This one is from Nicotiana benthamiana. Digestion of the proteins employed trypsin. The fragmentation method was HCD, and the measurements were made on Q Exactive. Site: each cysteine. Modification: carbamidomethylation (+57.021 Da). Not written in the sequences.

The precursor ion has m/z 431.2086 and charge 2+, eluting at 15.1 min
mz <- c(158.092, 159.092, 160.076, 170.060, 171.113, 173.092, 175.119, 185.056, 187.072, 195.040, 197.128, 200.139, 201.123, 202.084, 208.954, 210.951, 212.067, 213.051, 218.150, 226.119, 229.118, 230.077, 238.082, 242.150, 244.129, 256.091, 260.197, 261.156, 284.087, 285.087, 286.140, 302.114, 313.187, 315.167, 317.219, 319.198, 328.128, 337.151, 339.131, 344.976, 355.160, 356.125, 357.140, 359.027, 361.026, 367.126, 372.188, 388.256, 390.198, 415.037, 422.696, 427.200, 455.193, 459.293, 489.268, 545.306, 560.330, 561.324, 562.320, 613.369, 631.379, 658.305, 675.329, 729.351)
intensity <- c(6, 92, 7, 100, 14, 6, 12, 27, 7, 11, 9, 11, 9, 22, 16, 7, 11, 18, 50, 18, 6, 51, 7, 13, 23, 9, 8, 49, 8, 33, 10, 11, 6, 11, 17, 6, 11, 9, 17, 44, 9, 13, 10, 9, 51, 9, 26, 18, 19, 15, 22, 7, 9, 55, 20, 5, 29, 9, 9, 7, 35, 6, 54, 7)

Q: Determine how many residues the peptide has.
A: A total of 7 residues.

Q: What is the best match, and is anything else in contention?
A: WDAVENK [0.99]

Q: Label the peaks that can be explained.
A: {"159.092": "W immonium", "244.129": "y2-NH3", "261.156": "y2", "286.140": "internal DAV", "302.114": "b2", "372.188": "y3-H2O", "390.198": "y3", "422.696": "prec-NH3^2+", "489.268": "y4", "658.305": "y6-NH3", "675.329": "y6"}

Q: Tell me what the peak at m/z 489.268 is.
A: m/z 489.268 represents y4, namely the last 4 residues (VENK), charge 1+.

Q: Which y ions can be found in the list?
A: y2, y3, y4 and y6.